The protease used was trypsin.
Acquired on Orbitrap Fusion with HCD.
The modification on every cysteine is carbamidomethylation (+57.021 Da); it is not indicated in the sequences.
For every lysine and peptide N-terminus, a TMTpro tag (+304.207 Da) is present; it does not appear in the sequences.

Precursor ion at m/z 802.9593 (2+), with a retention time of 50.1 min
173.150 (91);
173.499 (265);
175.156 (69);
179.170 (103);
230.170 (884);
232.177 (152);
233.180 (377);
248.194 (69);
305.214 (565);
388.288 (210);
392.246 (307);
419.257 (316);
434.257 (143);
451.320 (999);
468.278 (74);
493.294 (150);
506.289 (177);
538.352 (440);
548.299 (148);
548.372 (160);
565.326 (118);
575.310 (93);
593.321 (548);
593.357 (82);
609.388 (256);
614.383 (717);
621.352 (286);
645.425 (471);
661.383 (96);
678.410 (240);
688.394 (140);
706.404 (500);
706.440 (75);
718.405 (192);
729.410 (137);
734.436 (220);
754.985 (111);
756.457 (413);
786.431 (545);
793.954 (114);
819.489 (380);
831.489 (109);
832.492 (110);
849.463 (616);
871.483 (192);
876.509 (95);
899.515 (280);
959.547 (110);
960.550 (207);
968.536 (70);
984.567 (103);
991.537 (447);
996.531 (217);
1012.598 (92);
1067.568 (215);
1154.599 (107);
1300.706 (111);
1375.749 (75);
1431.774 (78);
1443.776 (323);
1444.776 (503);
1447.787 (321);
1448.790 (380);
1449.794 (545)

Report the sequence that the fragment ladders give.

Precursor m/z 802.9593 at 2+ works out to 1603.904 Da neutral mass.

Take water plus a proton (19.018) as the start and read the y series from the C-terminus:
y1 451.320: +432.302 = K(+304.21)
y2 614.383: +163.063 = Y
y3 729.410: +115.027 = D
y4 786.431: +57.021 = G
y5 899.515: +113.084 = L/I
y6 1012.598: +113.083 = L/I
Intact peptide (MH+) less the final y ion: 592.31 = a gap (could be C(+57.02) + Q, after taking off the terminal +304.21, in either order)

Take a proton (1.007) as the start and read the b series from the N-terminus:
b1 419.257: +418.250 = N with the terminal +304.21
b2 506.289: +87.032 = S
b3 593.321: +87.032 = S
b4 706.404: +113.083 = L/I
b5 819.489: +113.085 = L/I
b6 876.509: +57.020 = G
b7 991.537: +115.028 = D
b8 1154.599: +163.062 = Y
MH+ - H2O - last b ion: 432.30 = K(+304.21)

This spectrum was matched to NSSIIGDYK, which has a computed mass of 1603.907 Da. The masses do not tell L from I, so that choice is not read from the ladders.

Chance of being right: 99%
Ion assignments: {"tag ion": 305.21, "b1": 419.26, "y1": 451.32, "b2": 506.29, "a3": 565.33, "b3-H2O": 575.31, "b3": 593.32, "y2": 614.38, "a4": 678.41, "b4-H2O": 688.39, "b4": 706.40, "y3": 729.41, "y4": 786.43, "precursor-H2O^2": 793.95, "b5": 819.49, "b6": 876.51, "y5": 899.52, "b7": 991.54, "y6": 1012.60, "b8": 1154.60}